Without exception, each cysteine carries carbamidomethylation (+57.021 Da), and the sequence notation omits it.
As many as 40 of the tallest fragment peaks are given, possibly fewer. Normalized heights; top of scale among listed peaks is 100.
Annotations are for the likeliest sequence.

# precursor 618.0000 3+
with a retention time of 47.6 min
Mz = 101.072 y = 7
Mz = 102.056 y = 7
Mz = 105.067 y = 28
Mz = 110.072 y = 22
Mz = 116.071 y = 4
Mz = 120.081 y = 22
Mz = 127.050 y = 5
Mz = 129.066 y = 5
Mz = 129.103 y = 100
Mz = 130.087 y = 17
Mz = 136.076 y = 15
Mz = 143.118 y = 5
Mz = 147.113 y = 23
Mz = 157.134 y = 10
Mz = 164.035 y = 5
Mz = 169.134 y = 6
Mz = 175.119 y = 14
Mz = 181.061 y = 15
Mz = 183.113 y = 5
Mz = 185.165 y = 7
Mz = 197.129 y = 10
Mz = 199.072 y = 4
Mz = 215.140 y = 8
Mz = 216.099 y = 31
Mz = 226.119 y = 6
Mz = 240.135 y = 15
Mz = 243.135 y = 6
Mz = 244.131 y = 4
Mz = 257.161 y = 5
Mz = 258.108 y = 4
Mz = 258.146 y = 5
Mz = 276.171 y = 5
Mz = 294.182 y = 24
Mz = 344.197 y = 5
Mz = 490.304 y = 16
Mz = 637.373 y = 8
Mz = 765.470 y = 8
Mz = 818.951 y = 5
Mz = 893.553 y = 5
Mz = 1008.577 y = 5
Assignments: y1 +K at 147.113, y2 +F at 294.182, y3(2+) +V at 197.129, y4 +P at 490.304, y5 +F at 637.373, y6 +K at 765.470, y13(2+) at 818.951, b2 +SQ at 216.099, y1-H2O at 129.103, y1-NH3 at 130.087, y2-H2O at 276.171, b2-NH3 at 199.072, int(FPV) at 344.197, immonium Q at 101.072, immonium E at 102.056, immonium F at 120.081
Top hit: SQLEEKEN(+0.98)KKFPVFK, 99%
Molecular formula: C85H134N20O26
Calculated monoisotopic mass: 1850.9778 Da
Error: +0.2 ppm
Explained intensity: 58%
From protein: Cystatin-B (CSTB, P04080)
Location: 25-39
Organism: Homo sapiens

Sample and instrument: Species sampled: Homo sapiens. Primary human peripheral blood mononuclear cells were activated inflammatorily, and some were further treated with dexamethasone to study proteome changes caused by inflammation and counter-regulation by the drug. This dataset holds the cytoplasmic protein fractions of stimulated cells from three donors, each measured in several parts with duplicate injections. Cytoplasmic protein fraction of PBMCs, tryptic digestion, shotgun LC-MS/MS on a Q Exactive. Conditions of this sample: material: peripheral blood mononuclear cells; treatment: inflammatory stimulation; extract: cytoplasmic protein fraction; method: Q Exactive, shotgun LC-MS/MS. The digest was prepared with trypsin. Fragmentation was done with HCD.